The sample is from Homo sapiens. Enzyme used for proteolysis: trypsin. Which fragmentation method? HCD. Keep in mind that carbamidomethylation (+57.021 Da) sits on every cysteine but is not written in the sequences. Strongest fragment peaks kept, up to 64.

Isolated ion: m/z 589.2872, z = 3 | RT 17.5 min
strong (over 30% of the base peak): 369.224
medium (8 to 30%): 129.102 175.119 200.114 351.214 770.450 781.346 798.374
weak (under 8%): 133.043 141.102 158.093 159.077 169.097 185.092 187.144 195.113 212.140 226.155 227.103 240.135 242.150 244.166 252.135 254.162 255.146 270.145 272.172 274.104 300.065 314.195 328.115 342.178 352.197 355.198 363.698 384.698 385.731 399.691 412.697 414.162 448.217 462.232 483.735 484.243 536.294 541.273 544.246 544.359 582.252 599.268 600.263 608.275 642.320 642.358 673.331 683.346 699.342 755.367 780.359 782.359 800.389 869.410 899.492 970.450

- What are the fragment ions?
  175.119 is y1 +R; 272.172 is y2 +P; 369.224 is y3 +P; 541.273 is y5 +GD; 642.320 is y6 +T; 699.342 is y7 +G; 800.389 is y8 +T; 200.114 is b1 +[Carbamyl]-R; 683.346 is b5; 342.178 is b5++; 798.374 is b6 +D; 399.691 is b6++; 448.217 is b7++ +P; 483.735 is b8++ +A; 158.093 is y1-NH3; 254.162 is y2-H2O; 255.146 is y2-NH3; 351.214 is y3-H2O; 352.197 is y3-NH3; 536.294 is b4-H2O; 780.359 is b6-H2O; 781.346 is b6-NH3; 141.102 is int. PA-CO; 159.077 is int. TG; 169.097 is int. PA; 195.113 is int. PP; 226.155 is int. PK; 252.135 is int. PAT-H2O; 270.145 is int. PAT; 274.104 is int. TGD; 355.198 is int. PKE; 484.243 is int. PKEE; 599.268 is int. PKEED

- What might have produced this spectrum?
  [Carbamyl]-RPKEEDPATGTGDPPR, 0.99

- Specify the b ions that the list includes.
  b1, b5, b6, b7 and b8.